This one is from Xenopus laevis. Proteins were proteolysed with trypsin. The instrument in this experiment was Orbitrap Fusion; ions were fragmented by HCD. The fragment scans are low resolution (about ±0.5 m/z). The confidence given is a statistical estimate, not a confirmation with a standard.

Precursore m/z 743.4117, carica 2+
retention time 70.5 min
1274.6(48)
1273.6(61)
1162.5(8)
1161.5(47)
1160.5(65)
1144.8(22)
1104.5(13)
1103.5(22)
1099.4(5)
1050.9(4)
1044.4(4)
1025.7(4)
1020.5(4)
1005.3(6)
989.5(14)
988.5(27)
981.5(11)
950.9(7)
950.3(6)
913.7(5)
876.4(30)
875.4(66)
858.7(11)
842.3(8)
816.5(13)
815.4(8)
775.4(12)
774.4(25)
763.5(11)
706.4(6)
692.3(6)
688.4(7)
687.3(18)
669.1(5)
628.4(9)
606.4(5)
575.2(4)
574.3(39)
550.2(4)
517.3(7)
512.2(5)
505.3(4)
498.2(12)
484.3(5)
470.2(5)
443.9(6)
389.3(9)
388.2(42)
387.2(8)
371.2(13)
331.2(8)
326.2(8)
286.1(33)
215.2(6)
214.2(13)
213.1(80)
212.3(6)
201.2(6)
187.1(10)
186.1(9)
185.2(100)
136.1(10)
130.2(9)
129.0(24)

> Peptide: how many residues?
15 amino acid residues.

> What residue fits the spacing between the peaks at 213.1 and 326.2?
Peak-to-peak difference 113.1; matches leucine or isoleucine (L/I), residue mass 113.1.

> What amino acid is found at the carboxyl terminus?
Lysine, written K.

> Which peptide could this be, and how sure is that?
LVIGDITSLGEGPSK [firm, 99%]

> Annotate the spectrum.
y1-H2O 129.0, a2 185.2, b2 213.1, b3 326.2, y3 331.2, y4-NH3 371.2, y4 388.2, y4 13C 389.3, a5 470.2, b5 498.2, y5 517.3, y6 574.3, y6 13C 575.2, y13-H2O^2+ 628.4, y7 687.3, y7 13C 688.4, y8 774.4, y8 13C 775.4, y9 875.4, y9 13C 876.4, y10 988.5, y10 13C 989.5, y11 1103.5, y11 13C 1104.5, y12 1160.5, y12 13C 1161.5, y13 1273.6, y13 13C 1274.6

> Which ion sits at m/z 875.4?
Ion y9 is the peak at m/z 875.4: the last 9 residues (TSLGEGPSK), charge 1+.